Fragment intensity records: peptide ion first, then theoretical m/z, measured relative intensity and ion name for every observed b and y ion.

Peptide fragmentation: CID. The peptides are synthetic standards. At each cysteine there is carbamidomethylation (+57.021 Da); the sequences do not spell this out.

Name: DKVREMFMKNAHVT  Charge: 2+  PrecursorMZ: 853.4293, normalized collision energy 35
244.13		0.1 "b2"
343.20		0.6 "b3"
356.19		2.2 "y3"
427.23		2.2 "y4"
474.24		0.4 "y8^2+"
499.30		1.9 "b4"
541.27		3.0 "y5"
583.30		1.7 "b9^2+"
604.28		1.7 "y10^2+"
628.34		1.3 "b5"
640.32		0.3 "b10^2+"
669.37		3.2 "y6"
675.84		1.5 "b11^2+"
682.33		4.7 "y11^2+"
731.87		2.1 "y12^2+"
744.37		30.5 "b12^2+"
759.38		5.5 "b6"
793.90		100.0 "b13^2+"
795.92		36.7 "y13^2+"
800.41		6.3 "y7"
906.45		3.8 "b7"
947.48		1.8 "y8"
1037.49		6.9 "b8"
1078.52		1.0 "y9"
1165.59		9.3 "b9"
1207.56		0.3 "y10"
1279.63		2.3 "b10"
1350.67		6.6 "b11"
1363.66		1.3 "y11"
1487.72		0.1 "b12"
1586.79		0.2 "b13"

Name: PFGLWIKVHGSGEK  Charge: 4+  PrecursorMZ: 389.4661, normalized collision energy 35
138.58		0.4 "y2^2+"
147.11		12.5 "y1"
167.09		0.4 "y3^2+"
205.43		7.6 "y6^3+"
210.61		2.5 "y4^2+"
238.46		0.8 "y7^3+"
239.12		4.1 "y5^2+"
245.13		16.5 "b2"
276.16		1.6 "y2"
281.16		1.4 "y8^3+"
302.15		19.2 "b3"
307.65		5.6 "y6^2+"
318.85		10.4 "y9^3+"
333.18		15.2 "y3"
357.18		15.6 "y7^2+"
380.88		49.5 "y10^3+"
415.23		19.2 "b4"
418.57		15.8 "y11^3+"
420.21		11.3 "y4"
421.75		65.1 "b7^2+"
470.25		35.7 "b13^3+"
477.23		100.0 "y5"
477.77		100.0 "y9^2+"
486.60		3.1 "y13^3+"
539.81		9.3 "b9^2+"
568.32		1.8 "b10^2+"
570.81		38.8 "y10^2+"
601.31		25.7 "b5"
611.84		0.9 "b11^2+"
614.29		7.3 "y6"
627.35		13.6 "y11^2+"
640.35		3.5 "b12^2+"
655.86		24.6 "y12^2+"
704.87		0.2 "b13^2+"
713.36		9.3 "y7"
714.40		8.1 "b6"
729.40		0.1 "y13^2+"
841.45		2.4 "y8"
842.49		1.6 "b7"
941.56		0.2 "b8"
954.54		0.3 "y9"
1140.62		0.1 "y10"

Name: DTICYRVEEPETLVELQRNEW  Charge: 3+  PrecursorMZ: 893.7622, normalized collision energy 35
330.17		0.2 "b3"
334.14		0.5 "y2"
366.67		0.4 "y5^2+"
405.18		0.6 "b6^2+"
448.18		1.1 "y3"
490.20		1.1 "b4"
537.27		0.7 "y8^2+"
583.76		1.9 "b9^2+"
593.81		1.2 "y9^2+"
604.28		10.7 "y4"
632.29		1.8 "b10^2+"
644.34		2.8 "y10^2+"
653.26		2.5 "b5"
696.81		1.6 "b11^2+"
732.34		11.6 "y5"
747.33		7.2 "b12^2+"
757.39		9.3 "y12^2+"
803.87		10.0 "b13^2+"
809.36		2.4 "b6"
821.91		4.9 "y13^2+"
845.43		10.9 "y6"
853.41		23.1 "b14^2+"
886.43		1.8 "y14^2+"
908.43		2.4 "b7"
917.93		14.4 "b15^2+"
974.47		24.7 "y7"
974.47		24.7 "b16^2+"
1037.47		6.2 "b8"
1038.50		16.6 "b17^2+"
1073.54		6.5 "y8"
1095.54		3.8 "y17^2+"
1116.55		33.2 "b18^2+"
1166.51		12.6 "b9"
1173.57		18.2 "b19^2+"
1186.62		5.3 "y9"
1238.09		100.0 "b20^2+"
1263.57		0.2 "b10"
1282.63		2.1 "y20^2+"
1287.67		2.2 "y10"
1392.61		0.9 "b11"
1416.71		0.1 "y11"
1493.66		0.8 "b12"
1513.76		0.4 "y12"
1606.74		0.9 "b13"
1705.81		0.4 "b14"
1834.85		0.1 "b15"

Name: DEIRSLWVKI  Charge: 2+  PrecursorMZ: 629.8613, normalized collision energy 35
245.08		1.6 "b2"
260.20		17.2 "y2"
301.15		0.1 "b5^2+"
357.69		0.5 "b6^2+"
358.16		0.5 "b3"
359.27		4.5 "y3"
373.23		0.1 "y6^2+"
450.73		1.6 "b7^2+"
451.28		5.0 "y7^2+"
500.27		3.0 "b8^2+"
507.83		36.5 "y8^2+"
514.26		3.4 "b4"
545.34		4.5 "y4"
564.31		5.1 "b9^2+"
572.35		14.5 "y9^2+"
601.29		2.2 "b5"
658.43		0.7 "y5"
714.38		15.3 "b6"
745.46		2.2 "y6"
900.46		41.6 "b7"
901.56		20.5 "y7"
999.53		100.0 "b8"
1014.65		1.3 "y8"
1127.62		5.5 "b9"
1143.69		0.1 "y9"

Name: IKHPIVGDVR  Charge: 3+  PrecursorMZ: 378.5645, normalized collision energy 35
137.60		0.1 "y2^2+"
175.12		4.1 "y1"
190.13		0.2 "b3^2+"
195.11		1.6 "y3^2+"
223.62		0.7 "y4^2+"
238.65		0.6 "b4^2+"
242.19		6.4 "b2"
273.16		5.4 "y5^2+"
274.19		100.0 "y2"
295.19		31.8 "b5^2+"
344.73		23.9 "b6^2+"
373.24		9.4 "b7^2+"
378.22		0.1 "y7^2+"
389.21		2.2 "y3"
430.75		88.4 "b8^2+"
446.24		34.1 "y4"
446.75		34.1 "y8^2+"
476.30		7.2 "b4"
480.29		1.2 "b9^2+"
545.30		52.1 "y5"
589.38		5.6 "b5"
658.39		4.2 "y6"
688.45		0.6 "b6"
745.47		0.2 "b7"
755.44		2.4 "y7"
860.50		0.1 "b8"
892.50		0.1 "y8"

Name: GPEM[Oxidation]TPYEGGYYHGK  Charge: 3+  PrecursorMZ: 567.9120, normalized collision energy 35
171.10		0.1 "y3^2+"
204.13		7.6 "y2"
252.63		1.2 "y4^2+"
284.12		10.8 "b3"
334.16		8.8 "y5^2+"
341.19		9.2 "y3"
362.67		17.5 "y6^2+"
391.19		75.7 "y7^2+"
431.16		17.7 "b4"
455.71		9.3 "y8^2+"
504.26		51.5 "y4"
532.21		19.5 "b5"
537.24		11.8 "y9^2+"
585.76		60.1 "y10^2+"
629.26		11.7 "b6"
636.29		62.7 "y11^2+"
667.32		18.9 "y5"
709.81		49.4 "y12^2+"
724.34		25.3 "y6"
749.80		6.5 "b13^2+"
774.33		72.9 "y13^2+"
778.31		4.2 "b14^2+"
781.36		100.0 "y7"
792.32		19.6 "b7"
822.85		1.0 "y14^2+"
910.41		24.9 "y8"
921.37		12.0 "b8"
978.39		1.9 "b9"
1035.41		4.7 "b10"
1073.47		2.3 "y9"
1170.52		6.0 "y10"
1198.47		1.4 "b11"
1271.57		1.1 "y11"
1361.54		0.7 "b12"

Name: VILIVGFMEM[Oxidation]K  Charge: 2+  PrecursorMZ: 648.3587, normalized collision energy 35
213.16		12.4 "b2"
294.15		5.4 "y2"
326.24		29.7 "b3"
351.15		0.1 "y5^2+"
423.19		17.1 "y3"
429.20		1.6 "y7^2+"
439.33		35.8 "b4"
485.74		2.4 "y8^2+"
538.40		44.8 "b5"
542.28		21.8 "y9^2+"
554.23		20.1 "y4"
595.42		18.5 "b6"
598.82		2.3 "y10^2+"
701.30		26.8 "y5"
742.49		15.3 "b7"
758.32		100.0 "y6"
857.39		74.3 "y7"
873.53		20.0 "b8"
970.47		29.3 "y8"
1002.57		6.7 "b9"
1083.56		40.1 "y9"
1149.60		10.6 "b10"
1196.64		0.1 "y10"

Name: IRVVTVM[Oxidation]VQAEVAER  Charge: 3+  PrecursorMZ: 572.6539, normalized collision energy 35
175.12		33.3 "y1"
185.13		7.1 "b3^2+"
188.10		0.6 "y3^2+"
270.19		9.6 "b2"
285.19		12.6 "b5^2+"
302.16		4.7 "y5^2+"
304.16		19.3 "y2"
334.73		7.6 "b6^2+"
337.68		6.4 "y6^2+"
369.26		20.8 "b3"
375.20		29.5 "y3"
401.71		23.6 "y7^2+"
408.24		41.7 "b7^2+"
451.24		28.6 "y8^2+"
457.78		44.0 "b8^2+"
468.33		20.0 "b4"
474.27		30.2 "y4"
521.81		53.3 "b9^2+"
524.76		100.0 "y9^2+"
557.33		80.1 "b10^2+"
603.31		48.0 "y5"
621.85		19.7 "b11^2+"
668.45		23.3 "b6"
671.38		29.3 "b12^2+"
674.35		71.3 "y6"
674.35		71.3 "y12^2+"
706.90		13.6 "b13^2+"
771.42		15.3 "b14^2+"
802.41		61.5 "y7"
815.48		31.1 "b7"
901.47		32.5 "y8"
914.55		14.7 "b8"
1042.61		2.7 "b9"
1048.51		13.8 "y9"
1113.64		1.5 "b10"

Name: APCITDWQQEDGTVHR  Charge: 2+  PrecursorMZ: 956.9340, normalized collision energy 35
312.18		11.6 "y2"
329.13		10.6 "b3"
411.25		10.2 "y3"
442.21		10.1 "b4"
471.23		4.2 "y8^2+"
512.29		5.5 "y4"
535.25		1.4 "y9^2+"
543.26		8.6 "b5"
569.32		93.9 "y5"
628.29		2.0 "y10^2+"
658.29		43.3 "b6"
684.34		29.1 "y6"
685.81		14.9 "y11^2+"
736.33		10.3 "y12^2+"
792.87		10.4 "y13^2+"
813.38		33.7 "y7"
844.37		11.8 "b7"
869.88		4.0 "b15^2+"
872.89		59.9 "y14^2+"
921.42		50.2 "y15^2+"
941.44		53.9 "y8"
972.42		12.1 "b8"
1069.50		33.1 "y9"
1100.48		9.0 "b9"
1229.53		11.3 "b10"
1255.58		100.0 "y10"
1344.55		47.6 "b11"
1370.61		33.2 "y11"
1401.57		2.2 "b12"
1471.66		51.0 "y12"
1502.62		7.0 "b13"
1584.74		19.3 "y13"
1601.69		4.9 "b14"
1738.75		22.5 "b15"
1744.77		6.4 "y14"

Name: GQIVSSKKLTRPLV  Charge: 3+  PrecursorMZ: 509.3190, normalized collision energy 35
186.09		27.0 "b2"
231.17		0.4 "y2"
293.19		0.1 "y5^2+"
299.17		12.7 "b3"
328.22		2.6 "y3"
349.73		2.7 "y6^2+"
398.24		2.8 "b4"
413.78		5.5 "y7^2+"
414.75		2.0 "b8^2+"
471.29		6.2 "b9^2+"
477.83		3.1 "y8^2+"
521.34		3.2 "y9^2+"
521.82		3.5 "b10^2+"
564.86		68.6 "y10^2+"
572.30		0.6 "b6"
585.37		13.7 "y5"
599.87		1.7 "b11^2+"
614.39		100.0 "y11^2+"
648.39		0.8 "b12^2+"
698.46		15.4 "y6"
700.40		1.7 "b7"
704.94		3.6 "b13^2+"
734.96		0.3 "y13^2+"
826.55		4.5 "y7"
828.49		3.0 "b8"
941.58		0.1 "b9"
954.65		0.2 "y8"
1041.68		0.1 "y9"
1042.63		0.1 "b10"
1128.71		0.2 "y10"
1198.73		0.1 "b11"
1227.78		0.1 "y11"

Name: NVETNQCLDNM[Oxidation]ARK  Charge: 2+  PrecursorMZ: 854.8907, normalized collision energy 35
303.21		3.2 "y2"
343.16		6.6 "b3"
374.25		4.6 "y3"
432.22		0.5 "y7^2+"
444.21		6.2 "b4"
512.24		0.9 "y8^2+"
521.29		5.7 "y4"
558.25		3.4 "b5"
576.27		1.6 "y9^2+"
633.29		8.1 "y10^2+"
635.33		86.7 "y5"
683.81		48.5 "y11^2+"
686.31		15.9 "b6"
748.34		57.3 "y12^2+"
750.36		26.0 "y6"
781.84		11.7 "b13^2+"
797.87		11.4 "y13^2+"
846.34		100.0 "b7"
863.44		9.6 "y7"
959.43		14.5 "b8"
1023.47		31.8 "y8"
1074.45		41.7 "b9"
1151.53		13.1 "y9"
1188.49		2.5 "b10"
1265.57		17.7 "y10"
1335.53		3.1 "b11"
1366.62		15.6 "y11"
1406.57		1.2 "b12"
1495.66		10.2 "y12"
1562.67		3.2 "b13"

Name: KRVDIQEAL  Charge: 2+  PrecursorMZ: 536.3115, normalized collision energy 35
203.14		5.6 "y2"
250.15		0.3 "b4^2+"
285.20		3.3 "b2"
306.70		0.5 "b5^2+"
332.18		3.2 "y3"
370.72		8.1 "b6^2+"
384.27		4.2 "b3"
460.24		4.1 "y4"
470.76		100.0 "b8^2+"
499.30		20.2 "b4"
573.32		5.7 "y5"
612.38		13.4 "b5"
688.35		0.1 "y6"
740.44		28.3 "b6"
787.42		0.9 "y7"
869.48		16.4 "b7"
940.52		5.2 "b8"
943.52		3.3 "y8"

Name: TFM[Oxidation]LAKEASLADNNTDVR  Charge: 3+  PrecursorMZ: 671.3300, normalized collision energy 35
195.11		0.2 "y3^2+"
249.12		3.5 "b2"
274.19		28.6 "y2"
359.68		2.2 "y6^2+"
389.21		12.1 "y3"
396.16		4.4 "b3"
417.19		3.6 "y7^2+"
419.21		1.4 "b7^2+"
452.71		12.3 "y8^2+"
454.73		4.9 "b8^2+"
490.26		21.5 "y4"
498.25		12.8 "b9^2+"
509.24		14.6 "b4"
509.25		14.6 "y9^2+"
552.77		8.6 "y10^2+"
554.79		39.3 "b10^2+"
580.28		15.6 "b5"
588.29		7.5 "y11^2+"
590.31		63.8 "b11^2+"
604.30		21.7 "y5"
647.82		33.5 "b12^2+"
704.84		12.9 "b13^2+"
708.37		6.1 "b6"
716.85		5.5 "y13^2+"
718.35		27.6 "y6"
752.37		13.0 "y14^2+"
761.86		30.8 "b14^2+"
808.92		7.8 "y15^2+"
812.39		19.2 "b15^2+"
833.37		100.0 "y7"
837.42		3.9 "b7"
869.90		33.6 "b16^2+"
882.43		33.2 "y16^2+"
904.41		56.5 "y8"
908.45		12.5 "b8"
919.44		44.1 "b17^2+"
955.97		2.6 "y17^2+"
995.49		20.7 "b9"
1017.50		3.6 "y9"
1104.53		3.8 "y10"
1108.57		15.9 "b10"
1175.57		0.3 "y11"
1179.61		6.7 "b11"
1294.63		2.6 "b12"
1304.61		0.1 "y12"
1408.68		0.1 "b13"